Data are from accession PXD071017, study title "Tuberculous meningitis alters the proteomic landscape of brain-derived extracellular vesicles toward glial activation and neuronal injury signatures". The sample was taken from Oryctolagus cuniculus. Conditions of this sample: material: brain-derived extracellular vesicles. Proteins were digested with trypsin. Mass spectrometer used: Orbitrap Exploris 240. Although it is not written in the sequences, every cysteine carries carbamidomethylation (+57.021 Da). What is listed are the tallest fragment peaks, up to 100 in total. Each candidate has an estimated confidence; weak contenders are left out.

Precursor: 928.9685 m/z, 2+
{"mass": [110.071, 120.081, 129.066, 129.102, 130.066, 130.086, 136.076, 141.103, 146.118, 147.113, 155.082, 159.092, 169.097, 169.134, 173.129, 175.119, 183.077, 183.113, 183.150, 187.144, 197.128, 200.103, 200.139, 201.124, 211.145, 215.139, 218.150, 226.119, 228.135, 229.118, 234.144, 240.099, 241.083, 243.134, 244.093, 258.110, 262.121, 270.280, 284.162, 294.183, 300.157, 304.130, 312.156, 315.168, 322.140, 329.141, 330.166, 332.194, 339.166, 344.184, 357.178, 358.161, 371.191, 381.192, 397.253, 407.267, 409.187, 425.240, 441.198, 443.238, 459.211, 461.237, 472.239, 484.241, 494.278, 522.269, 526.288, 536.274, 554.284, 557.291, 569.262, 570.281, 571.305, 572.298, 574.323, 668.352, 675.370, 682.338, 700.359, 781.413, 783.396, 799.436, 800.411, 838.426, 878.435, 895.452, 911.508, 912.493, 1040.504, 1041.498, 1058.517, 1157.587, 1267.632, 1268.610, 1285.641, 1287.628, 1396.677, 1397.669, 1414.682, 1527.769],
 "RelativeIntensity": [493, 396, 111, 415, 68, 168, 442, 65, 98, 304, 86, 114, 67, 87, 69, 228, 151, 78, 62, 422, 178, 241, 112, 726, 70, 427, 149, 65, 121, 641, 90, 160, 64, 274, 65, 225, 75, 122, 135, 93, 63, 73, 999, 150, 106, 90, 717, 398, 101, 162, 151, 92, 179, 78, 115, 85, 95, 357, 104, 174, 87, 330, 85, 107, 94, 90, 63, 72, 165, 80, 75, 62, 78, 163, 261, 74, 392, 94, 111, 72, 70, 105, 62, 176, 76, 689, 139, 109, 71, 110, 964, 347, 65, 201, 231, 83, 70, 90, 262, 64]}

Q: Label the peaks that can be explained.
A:
ion	m/z
y1+	147.11
y2+	218.15
y3+	332.19
y4+	461.24
y5+	574.32
y6+	675.37
y7+	838.43
y8+	895.45
y9+	1058.52
y10+	1157.59
y11+	1285.64
y12+	1414.68
y13+	1527.77
b2+	229.12
b3+	330.17
b5+	572.30
b6+	700.36
y1-H2O+	129.10
y1-NH3+	130.09
y2-H2O+	200.14
y3-NH3+	315.17
y5-NH3+	557.29
y8-NH3+	878.44
y9-H2O+	1040.50
y9-NH3+	1041.50
y11-H2O+	1267.63
y11-NH3+	1268.61
y12-NH3+	1397.67
b3-H2O+	312.16
b4-H2O+	425.24
b5-H2O+	554.28
b6-H2O+	682.34
b7-H2O+	781.41
a2+	201.12
LT-CO internal	187.14
LT-H2O internal	197.13
LT internal	215.14
QV internal	228.14
EQ-H2O internal	240.10
LE internal	243.13
EN internal	244.09
EQ internal	258.11
GYT-H2O internal	304.13
GYT internal	322.14
EQV-H2O internal	339.17
TLE internal	344.18
EQV internal	357.18
LEQ internal	371.19
TLEQ internal	472.24
immonium Y	136.08

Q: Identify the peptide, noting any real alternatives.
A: DLTLEQVYGYTLENAK
Confidence: firm